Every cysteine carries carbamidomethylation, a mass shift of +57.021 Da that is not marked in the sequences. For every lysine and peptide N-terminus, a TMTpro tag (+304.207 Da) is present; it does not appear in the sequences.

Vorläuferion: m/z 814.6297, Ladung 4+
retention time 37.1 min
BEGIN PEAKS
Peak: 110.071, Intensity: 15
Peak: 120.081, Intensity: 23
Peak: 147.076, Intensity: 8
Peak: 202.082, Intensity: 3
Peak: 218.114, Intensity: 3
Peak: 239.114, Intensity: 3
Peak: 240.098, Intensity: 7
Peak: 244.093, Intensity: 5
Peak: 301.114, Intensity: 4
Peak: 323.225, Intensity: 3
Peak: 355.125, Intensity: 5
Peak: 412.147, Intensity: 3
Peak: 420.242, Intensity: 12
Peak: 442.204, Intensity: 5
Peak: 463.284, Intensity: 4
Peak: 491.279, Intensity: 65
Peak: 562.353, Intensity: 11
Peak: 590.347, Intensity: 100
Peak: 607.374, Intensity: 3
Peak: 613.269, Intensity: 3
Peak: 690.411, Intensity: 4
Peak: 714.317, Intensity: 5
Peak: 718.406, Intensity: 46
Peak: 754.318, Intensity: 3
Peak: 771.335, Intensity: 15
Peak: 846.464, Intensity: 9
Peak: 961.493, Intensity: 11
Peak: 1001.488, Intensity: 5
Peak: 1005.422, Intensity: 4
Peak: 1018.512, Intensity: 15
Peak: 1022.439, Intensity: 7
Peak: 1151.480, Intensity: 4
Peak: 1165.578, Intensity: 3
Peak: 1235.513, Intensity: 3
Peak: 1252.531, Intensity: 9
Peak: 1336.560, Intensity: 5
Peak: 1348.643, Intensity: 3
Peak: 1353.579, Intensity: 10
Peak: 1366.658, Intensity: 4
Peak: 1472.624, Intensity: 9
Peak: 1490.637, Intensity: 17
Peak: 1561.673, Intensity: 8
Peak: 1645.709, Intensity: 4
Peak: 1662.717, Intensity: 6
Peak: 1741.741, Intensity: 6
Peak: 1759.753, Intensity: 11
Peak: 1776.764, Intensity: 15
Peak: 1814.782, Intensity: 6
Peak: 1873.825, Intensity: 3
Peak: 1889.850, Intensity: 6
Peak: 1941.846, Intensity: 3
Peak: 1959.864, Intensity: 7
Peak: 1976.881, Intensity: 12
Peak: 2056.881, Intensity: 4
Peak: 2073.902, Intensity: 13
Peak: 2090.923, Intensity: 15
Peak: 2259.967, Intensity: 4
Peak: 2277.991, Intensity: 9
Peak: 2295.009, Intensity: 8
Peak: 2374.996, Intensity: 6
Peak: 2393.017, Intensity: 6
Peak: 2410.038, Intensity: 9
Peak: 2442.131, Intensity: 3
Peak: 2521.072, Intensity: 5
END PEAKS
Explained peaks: 147.076 is y1 +Q, 218.114 is y2 +A, 442.204 is y4 +HS, 613.269 is y6 +GN, 714.317 is y7 +T, 771.335 is y8 +G, 1022.439 is y10 +NH, 1151.480 is y11 +E, 1252.531 is y12 +T, 1353.579 is y13 +T, 1490.637 is y14 +H, 1561.673 is y15 +A, 1662.717 is y16 +T, 1776.764 is y17 +N, 1889.850 is y18 +L, 1976.881 is y19 +S, 2090.923 is y20 +N, 2295.009 is y22 +GF, 2410.038 is y23 +D, 420.242 is b1 +D, 491.279 is b2 +A, 590.347 is b3 +V, 718.406 is b4 +Q, 846.464 is b5 +Q, 961.493 is b6 +D, 1018.512 is b7 +G, 1165.578 is b8 +F, 1366.658 is b10 +NS, 754.318 is y8-NH3, 1005.422 is y10-NH3, 1235.513 is y12-NH3, 1336.560 is y13-NH3, 1472.624 is y14-H2O, 1645.709 is y16-NH3, 1759.753 is y17-NH3, 1959.864 is y19-NH3, 2073.902 is y20-NH3, 2277.991 is y22-NH3, 2393.017 is y23-NH3, 2521.072 is y24-NH3, 1001.488 is b7-NH3, 1348.643 is b10-H2O, 463.284 is a2, 562.353 is a3, 690.411 is a4, 202.082 is int NS, 239.114 is int HT, 244.093 is int QD, 301.114 is int QDG, 110.071 is immonium H, 120.081 is immonium F
Ranking: {"DAVQQDGFNSLNTAHTTENHGTGNHSAQ": 0.99}
Mods: only the fixed ones
Formula: C127[13C]7H204N42[15N]2O51
Calculated monoisotopic mass: 3254.4898 Da
Share of listed intensity explained: 91%
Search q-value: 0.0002
Protein's organism: Rattus norvegicus
Measured neutral mass: 3254.490 Da

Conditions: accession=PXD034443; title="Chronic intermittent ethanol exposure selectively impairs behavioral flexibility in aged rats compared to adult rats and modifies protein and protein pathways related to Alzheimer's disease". Species: Rattus norvegicus. For digestion, trypsin was used. Spectra were acquired on Q Exactive HF.